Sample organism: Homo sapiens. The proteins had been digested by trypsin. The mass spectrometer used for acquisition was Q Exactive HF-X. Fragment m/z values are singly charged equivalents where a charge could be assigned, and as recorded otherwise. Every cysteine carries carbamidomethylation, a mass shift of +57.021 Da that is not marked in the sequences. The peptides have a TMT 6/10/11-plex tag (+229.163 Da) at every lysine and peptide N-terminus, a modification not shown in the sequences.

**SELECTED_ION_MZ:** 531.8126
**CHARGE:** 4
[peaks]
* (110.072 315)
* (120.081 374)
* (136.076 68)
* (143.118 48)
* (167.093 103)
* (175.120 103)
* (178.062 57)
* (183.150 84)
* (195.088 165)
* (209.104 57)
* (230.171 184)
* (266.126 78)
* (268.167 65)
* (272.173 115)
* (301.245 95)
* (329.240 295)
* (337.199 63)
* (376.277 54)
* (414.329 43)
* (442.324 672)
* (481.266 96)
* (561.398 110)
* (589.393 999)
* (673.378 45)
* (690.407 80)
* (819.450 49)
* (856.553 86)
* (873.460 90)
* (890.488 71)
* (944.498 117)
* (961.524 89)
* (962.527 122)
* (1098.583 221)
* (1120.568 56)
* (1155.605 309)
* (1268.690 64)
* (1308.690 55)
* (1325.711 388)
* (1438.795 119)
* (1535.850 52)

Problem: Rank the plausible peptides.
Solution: VLFPLGLGHAAEYVRPR (prob. 99%)

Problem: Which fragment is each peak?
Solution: y(1) 175.120, y(2) 272.173, y(5) 690.407, y(6) 819.450, y(7) 890.488, y(8) 961.524, y(8)²⁺ 481.266, y(9) 1098.583, y(10) 1155.605, y(11) 1268.690, y(12) 1325.711, y(13) 1438.795, y(14) 1535.850, b(1) 329.240, b(2) 442.324, b(3) 589.393, b(6) 856.553, y(5)-NH3 673.378, y(7)-NH3 873.460, y(8)-NH3 944.498, y(12)-NH3 1308.690, a(1) 301.245, a(2) 414.329, a(3) 561.398, internal-GH-CO 167.093, internal-GH 195.088, internal-HA 209.104, internal-GHA 266.126, internal-PLG 268.167, imm H 110.072, imm F 120.081, imm Y 136.076, tag ion 230.171

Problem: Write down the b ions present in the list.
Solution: b1, b2, b3 and b6.

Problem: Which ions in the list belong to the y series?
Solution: y1, y2, y5, y6, y7, y8, y9, y10, y11, y12, y13 and y14.

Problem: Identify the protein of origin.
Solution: Ubiquinone biosynthesis monooxygenase COQ6, mitochondrial (COQ6, Q9Y2Z9), residues 344 to 360.

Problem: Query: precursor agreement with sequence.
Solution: Error +0.3 ppm vs. calculated m/z 531.8124.